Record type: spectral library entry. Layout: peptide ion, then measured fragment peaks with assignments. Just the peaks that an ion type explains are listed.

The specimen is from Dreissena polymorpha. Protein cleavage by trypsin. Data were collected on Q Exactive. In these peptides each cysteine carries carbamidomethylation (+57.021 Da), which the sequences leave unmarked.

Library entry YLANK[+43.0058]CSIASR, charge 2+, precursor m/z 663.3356
133.04  26.6 = imm. C(cam)
136.08  100.0 = imm. Y
158.09  12.3 = y1-NH3
175.12  50.4 = y1
249.16  95.8 = a2
262.15  11.5 = y2
277.15  43.6 = b2
333.19  22.6 = y3
446.27  5.5 = y4
533.30  33.7 = y5
693.33  59.5 = y6
864.44  11.0 = y7
961.45  14.1 = y8-NH3
978.48  18.6 = y8
1032.49  28.3 = y9-NH3
1049.52  34.7 = y9
Assignment confidence: 90%